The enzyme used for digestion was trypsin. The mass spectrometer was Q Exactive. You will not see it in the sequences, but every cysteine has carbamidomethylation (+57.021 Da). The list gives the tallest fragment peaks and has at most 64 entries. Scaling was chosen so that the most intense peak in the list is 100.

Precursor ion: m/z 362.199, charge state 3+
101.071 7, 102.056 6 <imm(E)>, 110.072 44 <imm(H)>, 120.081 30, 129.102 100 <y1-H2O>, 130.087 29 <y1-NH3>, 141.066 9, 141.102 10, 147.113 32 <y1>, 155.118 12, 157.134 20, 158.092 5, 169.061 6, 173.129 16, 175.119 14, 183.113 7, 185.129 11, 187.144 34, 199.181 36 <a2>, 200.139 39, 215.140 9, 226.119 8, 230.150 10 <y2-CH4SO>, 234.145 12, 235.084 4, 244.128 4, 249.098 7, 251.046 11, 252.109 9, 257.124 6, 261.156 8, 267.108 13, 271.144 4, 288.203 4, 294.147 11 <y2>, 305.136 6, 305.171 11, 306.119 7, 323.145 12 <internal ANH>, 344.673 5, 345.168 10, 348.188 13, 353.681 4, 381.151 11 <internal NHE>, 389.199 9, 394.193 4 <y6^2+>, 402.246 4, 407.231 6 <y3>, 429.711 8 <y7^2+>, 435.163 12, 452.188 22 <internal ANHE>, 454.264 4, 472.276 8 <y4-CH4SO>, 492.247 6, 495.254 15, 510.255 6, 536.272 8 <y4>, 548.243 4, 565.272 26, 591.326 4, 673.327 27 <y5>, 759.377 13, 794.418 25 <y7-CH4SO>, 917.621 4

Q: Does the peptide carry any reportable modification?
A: Yes. Present: oxidation on M8.

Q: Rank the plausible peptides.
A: LIANHEIM[+15.9949]K (high)

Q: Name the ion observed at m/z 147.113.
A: m/z 147.113 corresponds to y1, i.e. the last residue (K), charge 1+.

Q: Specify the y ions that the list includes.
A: y1, y2, y3, y4, y5, y6 and y7.

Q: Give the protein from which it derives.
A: Glycine reductase complex protein GrdC (grdC, S6A7X5, Treponema pedis), residues 126 to 134.

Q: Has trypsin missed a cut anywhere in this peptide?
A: No site was missed.